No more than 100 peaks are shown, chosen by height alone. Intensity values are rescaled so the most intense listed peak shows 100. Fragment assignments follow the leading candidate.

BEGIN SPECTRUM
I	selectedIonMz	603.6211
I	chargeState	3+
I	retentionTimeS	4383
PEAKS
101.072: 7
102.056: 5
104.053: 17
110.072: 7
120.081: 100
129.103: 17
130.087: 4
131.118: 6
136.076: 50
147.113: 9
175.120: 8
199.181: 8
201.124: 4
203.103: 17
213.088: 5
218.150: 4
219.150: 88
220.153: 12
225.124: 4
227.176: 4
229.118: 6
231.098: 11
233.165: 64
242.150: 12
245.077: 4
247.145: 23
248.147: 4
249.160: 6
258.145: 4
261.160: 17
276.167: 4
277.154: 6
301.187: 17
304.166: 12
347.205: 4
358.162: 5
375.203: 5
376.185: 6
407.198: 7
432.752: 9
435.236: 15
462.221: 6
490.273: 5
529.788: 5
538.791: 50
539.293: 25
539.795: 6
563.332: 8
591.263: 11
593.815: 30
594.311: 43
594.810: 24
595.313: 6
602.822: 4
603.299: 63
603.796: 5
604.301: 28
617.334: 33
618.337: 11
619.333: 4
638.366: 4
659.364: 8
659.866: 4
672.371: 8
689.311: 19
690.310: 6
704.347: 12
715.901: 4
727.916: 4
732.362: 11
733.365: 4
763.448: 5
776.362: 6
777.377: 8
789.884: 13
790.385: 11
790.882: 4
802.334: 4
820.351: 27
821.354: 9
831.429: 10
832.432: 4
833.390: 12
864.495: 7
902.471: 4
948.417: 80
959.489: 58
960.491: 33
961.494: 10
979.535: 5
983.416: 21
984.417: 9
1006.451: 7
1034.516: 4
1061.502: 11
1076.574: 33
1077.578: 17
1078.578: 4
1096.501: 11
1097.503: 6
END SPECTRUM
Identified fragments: 147.113 = y1 +K; 301.187 = y3 +PG; 672.371 = y7; 789.884 = y14²⁺; 231.098 = b2 +TE; 1006.451 = b8; 129.103 = y1-H2O; 130.087 = y1-NH3; 213.088 = b2-H2O; 689.311 = b12-NH3²⁺; 203.103 = a2; 102.056 = imm(E); 104.053 = imm(M); 120.081 = imm(F); 790.385 = y14²⁺+i; 790.882 = y14²⁺+2i
Suggested sequence: TEFDREIDMGSLNPGK 99%
Mods: none | Elemental formula: C76H121N21O28S | Theoretical neutral mass: 1807.8411 Da | Precursor error: +0.2 ppm | Intensity explained: 18% | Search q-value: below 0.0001 | Protein match: Hexokinase-2 (Hk2, O08528) | Residues: 275-290 | Residues whose order the peaks leave open: T1-E2, F3-D8, G10-N13, P14-G15
Probable co-eluting peptide: FVGAVDPIMEK/2 at m/z 603.32, with 247.145 = b2; 304.166 = b3; 375.203 = b4; 407.198 = y3; 617.334 = y5; 732.362 = y6; 831.429 = y7; 902.471 = y8; 959.489 = y9

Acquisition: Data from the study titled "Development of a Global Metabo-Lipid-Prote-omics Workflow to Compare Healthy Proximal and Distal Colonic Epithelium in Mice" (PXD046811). Organism: Mus musculus. Sample conditions: genotype: wild type; health: healthy. The proteins had been digested by trypsin. Fragmentation by HCD; spectra measured on Q Exactive HF-X.